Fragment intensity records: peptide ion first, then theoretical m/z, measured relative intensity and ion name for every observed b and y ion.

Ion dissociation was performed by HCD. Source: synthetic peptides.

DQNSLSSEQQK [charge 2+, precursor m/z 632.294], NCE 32
147.11 84 y1
244.09 662 b2
275.17 96 y2
358.14 156 b3
403.23 84 y3
445.17 144 b4
532.27 96 y4
558.25 60 b5
619.30 361 y5
706.34 999 y6
819.42 361 y7
906.45 397 y8
1020.50 578 y9

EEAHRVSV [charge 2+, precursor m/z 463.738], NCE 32
118.09 100 y1
205.12 250 y2
259.09 250 b2
299.18 559 y5++
304.19 40 y3
312.15 50 b5++
334.70 500 y6++
361.68 70 b6++
399.22 110 y7++
405.20 639 b7++
460.29 639 y4
467.19 30 b4
597.35 739 y5
623.29 110 b5
668.38 999 y6
722.36 30 b6
797.43 160 y7
809.39 70 b7

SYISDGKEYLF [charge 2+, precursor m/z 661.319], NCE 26
166.09 529 y1
251.10 829 b2
279.17 160 y2
364.19 210 b3
440.71 20 b8++
451.22 50 b4
522.24 40 b9++
536.27 100 y9++
566.25 20 b5
756.39 180 y6
871.42 210 y7
880.40 140 b8
958.45 999 y8
1043.47 509 b9
1071.54 490 y9
1156.55 340 b10

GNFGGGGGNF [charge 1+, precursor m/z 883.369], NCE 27
166.09 34 y1
172.07 230 b2
280.13 276 y2
319.14 218 b3
337.15 115 y3
376.16 287 b4
394.17 149 y4
433.18 436 b5
451.19 379 y5
490.20 436 b6
508.22 620 y6
547.23 746 b7
565.24 999 y7
604.25 299 b8
712.30 896 y8
718.29 402 b9
826.35 46 y9

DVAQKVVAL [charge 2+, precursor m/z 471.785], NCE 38
132.10 999 y1
203.14 549 y2
215.10 999 b2
286.14 270 b3
302.21 30 y3
414.20 220 b4
529.37 140 y5
542.29 100 b5
641.36 400 b6
657.43 20 y6
728.47 40 y7
740.43 50 b7

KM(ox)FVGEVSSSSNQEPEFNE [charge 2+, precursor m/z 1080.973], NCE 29
276.14 30 b2
409.17 160 y3
423.21 30 b3
522.27 90 b4
538.21 20 y4
579.30 20 b5
635.27 999 y5
699.32 30 b13++
708.34 80 b6
763.84 60 b14++
764.31 60 y6
807.41 170 b7
894.44 80 b8
950.43 30 b17++
981.47 30 b9
1068.50 40 b10
1155.54 30 b11
1269.58 50 b12
1397.64 40 b13
1526.68 80 b14

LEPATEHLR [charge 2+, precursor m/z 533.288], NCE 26
243.13 120 b2
412.22 999 y7++
425.26 10 y3
476.75 10 y8++
554.30 10 y4
655.35 60 y5
726.39 30 y6
823.44 330 y7

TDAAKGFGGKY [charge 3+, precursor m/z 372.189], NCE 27
182.08 370 y1
212.61 20 y4++
217.08 559 b2
286.15 20 y5++
288.12 70 b3
310.18 160 y2
359.16 10 b4
367.20 90 y3
378.71 490 y7++
414.22 430 y8++
424.22 340 y4
449.74 999 y9++
467.24 20 b10++
507.26 829 y10++
544.27 20 b6
571.29 120 y5
628.31 669 y6
756.40 210 y7
827.44 100 y8

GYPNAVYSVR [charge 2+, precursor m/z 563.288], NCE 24
221.09 30 b2
361.22 10 y3
453.25 999 y8++
524.28 60 y4
623.35 30 y5
694.39 40 y6
808.43 30 y7
905.48 80 y8

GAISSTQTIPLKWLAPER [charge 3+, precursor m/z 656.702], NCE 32
129.07 70 b2
175.12 120 y1
242.15 180 b3
329.18 100 b4
401.21 160 y3
450.26 70 y7++
472.25 250 y4
517.26 10 b6
555.33 290 y9++
585.34 190 y5
611.87 70 y10++
662.39 60 y11++
726.42 80 y12++
771.41 300 y6
776.95 180 y13++
820.46 260 y14++
863.98 709 y15++
899.51 90 y7
920.52 60 y16++
1012.59 30 y8
1109.65 999 y9
1222.73 70 y10
1323.78 80 y11
1451.84 20 y12

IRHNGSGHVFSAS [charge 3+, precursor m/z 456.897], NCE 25
106.05 706 y1
177.09 174 y2
204.13 11 b3++
261.15 33 b4++
264.12 33 y3
289.66 43 b5++
333.18 22 b6++
407.25 43 b3
411.19 11 y4
430.22 999 b8++
479.75 825 b9++
553.29 532 b10++
596.80 684 b11++
632.32 358 b12++
722.37 22 b7
859.43 76 b8

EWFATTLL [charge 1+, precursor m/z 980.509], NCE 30
245.19 170 y2
316.13 999 b2
346.23 70 y3
463.20 639 b3
534.23 350 b4
635.28 110 b5

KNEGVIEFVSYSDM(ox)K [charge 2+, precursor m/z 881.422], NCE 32
147.11 222 y1
243.15 333 b2
294.15 999 y2
372.19 377 b3
409.18 222 y3
429.21 67 b4
496.21 511 y4
528.28 555 b5
641.36 355 b6
659.27 333 y5
746.30 666 y6
760.35 44 y13++
770.40 222 b7
845.37 266 y7
917.47 222 b8
992.44 333 y8
1016.54 355 b9
1121.48 400 y9
1234.57 488 y10
1333.63 89 y11
1353.67 67 b12
1390.66 178 y12
1468.70 244 b13
1519.70 89 y13
1633.74 111 y14